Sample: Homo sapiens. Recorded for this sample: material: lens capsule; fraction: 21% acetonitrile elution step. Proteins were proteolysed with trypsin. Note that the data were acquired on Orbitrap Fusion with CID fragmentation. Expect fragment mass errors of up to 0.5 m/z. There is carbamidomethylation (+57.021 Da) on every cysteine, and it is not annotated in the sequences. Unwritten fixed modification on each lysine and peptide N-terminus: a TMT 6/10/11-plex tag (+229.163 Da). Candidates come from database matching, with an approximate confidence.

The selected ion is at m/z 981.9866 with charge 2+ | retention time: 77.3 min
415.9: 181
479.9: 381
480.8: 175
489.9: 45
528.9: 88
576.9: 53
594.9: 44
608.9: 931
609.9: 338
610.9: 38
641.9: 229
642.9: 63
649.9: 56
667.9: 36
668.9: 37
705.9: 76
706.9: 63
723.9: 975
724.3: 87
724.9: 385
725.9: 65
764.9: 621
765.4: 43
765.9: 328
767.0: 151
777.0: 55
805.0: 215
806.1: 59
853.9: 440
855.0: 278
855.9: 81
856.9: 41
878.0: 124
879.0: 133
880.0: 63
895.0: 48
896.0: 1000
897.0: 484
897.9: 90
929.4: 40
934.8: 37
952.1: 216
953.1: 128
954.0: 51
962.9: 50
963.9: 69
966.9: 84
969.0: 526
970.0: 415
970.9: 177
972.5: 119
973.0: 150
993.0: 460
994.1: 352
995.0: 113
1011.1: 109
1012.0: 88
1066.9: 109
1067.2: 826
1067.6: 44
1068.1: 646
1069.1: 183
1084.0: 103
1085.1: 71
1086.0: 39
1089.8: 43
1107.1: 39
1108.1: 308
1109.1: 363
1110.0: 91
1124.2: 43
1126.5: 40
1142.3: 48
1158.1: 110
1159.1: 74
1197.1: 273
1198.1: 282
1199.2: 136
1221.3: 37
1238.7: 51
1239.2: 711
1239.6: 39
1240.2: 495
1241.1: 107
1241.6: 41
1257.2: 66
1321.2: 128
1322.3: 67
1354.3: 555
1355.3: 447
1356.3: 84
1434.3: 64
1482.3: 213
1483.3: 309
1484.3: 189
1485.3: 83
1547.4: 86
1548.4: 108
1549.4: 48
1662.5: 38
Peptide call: ADILYFDGDDAISYR, probability 95%
Mass error: +0.7 ppm
Intensity explained: 45%
Cleavages seen: 10 of 14
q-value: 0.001
From protein: Contactin-associated protein 1 (CNTNAP1, P78357)
Location: 172-186
Neutral mass: 1961.959 Da
Matched peaks: 415.9 b2; 528.9 b3; 608.9 y5; 609.9 y5 iso1; 641.9 b4; 642.9 b4 iso1; 705.9 y6-18; 723.9 y6; 777.0 a5; 805.0 b5; 806.1 b5 iso1; 878.0 y8-18; 879.0 y8-17; 880.0 y8-17 iso1; 896.0 y8; 897.0 y8 iso1; 952.1 b6; 953.1 b6 iso1; 1011.1 y9; 1012.0 y9 iso1; 1067.2 b7; 1124.2 b8; 1158.1 y10; 1159.1 y10 iso1; 1221.3 b9-18; 1239.2 b9; 1321.2 y11; 1322.3 y11 iso1; 1354.3 b10; 1355.3 b10 iso1; 1434.3 y12; 1547.4 y13; 1662.5 y14